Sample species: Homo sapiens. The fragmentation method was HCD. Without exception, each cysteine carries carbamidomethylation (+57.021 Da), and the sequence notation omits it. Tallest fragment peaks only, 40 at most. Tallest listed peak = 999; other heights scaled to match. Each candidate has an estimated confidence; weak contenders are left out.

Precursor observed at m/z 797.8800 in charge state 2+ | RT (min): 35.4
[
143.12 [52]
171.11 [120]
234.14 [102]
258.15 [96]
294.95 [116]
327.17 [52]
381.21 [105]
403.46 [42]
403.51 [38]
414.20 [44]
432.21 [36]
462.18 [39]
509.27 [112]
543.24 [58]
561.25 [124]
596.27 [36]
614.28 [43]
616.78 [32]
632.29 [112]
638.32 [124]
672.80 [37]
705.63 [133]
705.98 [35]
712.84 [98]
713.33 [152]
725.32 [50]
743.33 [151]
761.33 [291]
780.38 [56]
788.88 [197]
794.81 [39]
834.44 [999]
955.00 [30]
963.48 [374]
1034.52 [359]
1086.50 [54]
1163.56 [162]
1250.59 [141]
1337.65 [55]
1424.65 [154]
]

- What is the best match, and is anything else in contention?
  VASSSEAEPVEQFSK, highly likely, 90%

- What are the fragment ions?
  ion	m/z
a2	143.12
b2	171.11
y2	234.14
b3	258.15
b4-H2O	327.17
y3	381.21
b5-H2O	414.20
b5	432.21
y4	509.27
b6-H2O	543.24
b6	561.25
b7-H2O	614.28
b7	632.29
y5	638.32
y13^2	712.84
y13^2 13C	713.33
b8-H2O	743.33
b8	761.33
prec-H2O^2	788.88
y7	834.44
y8	963.48
y9	1034.52
b11	1086.50
y10	1163.56
y11	1250.59
y13	1424.65

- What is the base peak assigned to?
  The signal at m/z 834.44 corresponds to y7, namely the last 7 residues (PVEQFSK), charge 1+.

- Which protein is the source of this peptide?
  Trafficking protein particle complex subunit 8 (TRAPPC8, Q9Y2L5), residues 151 to 165.

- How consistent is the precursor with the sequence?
  The calculated m/z equals 797.8834; accordingly, the error equals -4.3 ppm.